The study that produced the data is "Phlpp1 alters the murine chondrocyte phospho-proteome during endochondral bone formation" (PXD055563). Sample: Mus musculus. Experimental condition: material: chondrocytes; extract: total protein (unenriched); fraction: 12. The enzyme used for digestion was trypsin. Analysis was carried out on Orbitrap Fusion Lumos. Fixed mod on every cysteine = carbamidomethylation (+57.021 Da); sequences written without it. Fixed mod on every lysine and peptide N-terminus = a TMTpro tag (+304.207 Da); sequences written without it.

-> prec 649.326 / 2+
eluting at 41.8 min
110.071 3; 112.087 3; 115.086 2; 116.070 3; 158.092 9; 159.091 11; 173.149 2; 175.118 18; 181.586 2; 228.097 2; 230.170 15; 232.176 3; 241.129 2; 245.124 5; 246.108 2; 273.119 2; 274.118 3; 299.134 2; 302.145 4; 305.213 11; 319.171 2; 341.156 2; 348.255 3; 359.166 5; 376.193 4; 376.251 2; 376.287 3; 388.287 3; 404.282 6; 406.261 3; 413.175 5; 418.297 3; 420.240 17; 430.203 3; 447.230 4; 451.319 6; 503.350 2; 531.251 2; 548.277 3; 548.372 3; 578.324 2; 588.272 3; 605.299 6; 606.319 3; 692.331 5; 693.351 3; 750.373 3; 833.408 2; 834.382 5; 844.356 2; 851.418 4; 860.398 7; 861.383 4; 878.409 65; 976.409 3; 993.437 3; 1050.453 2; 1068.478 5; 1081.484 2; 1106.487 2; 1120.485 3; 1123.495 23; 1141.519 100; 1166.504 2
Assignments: immonium R-NH3 (112.087), y1-NH3 (158.092), immonium W (159.091), y1 (175.118), SGT-H2O internal (228.097), y2-NH3 (245.124), SGT internal (246.108), AGGS internal (273.119), WS internal (274.118), y3-NH3 (302.145), cleaved tag (305.213), y3 (319.171), y4-NH3 (359.166), y4 (376.193), b1 (420.240), y5-NH3 (430.203), y5 (447.230), y6-NH3 (531.251), y6 (548.277), a2 (578.324), y7-NH3 (588.272), y7 (605.299), b2 (606.319), y8 (692.331), b3 (693.351), b4 (750.373), b5-H2O (833.408), b5 (851.418), y9-H2O (860.398), y9-NH3 (861.383), y9 (878.409)
Proposed peptides:
1. DWSGTAGGSR 0.99
PTMs: only the fixed ones
Formula: C48[13C]7H85N15[15N]2O19
Intensity explained: 49%
Bond coverage: 8 of 9
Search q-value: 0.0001
Taxon: Mus musculus
Precursor neutral mass: 1296.637 Da
Stretches of unproven order: G8-S9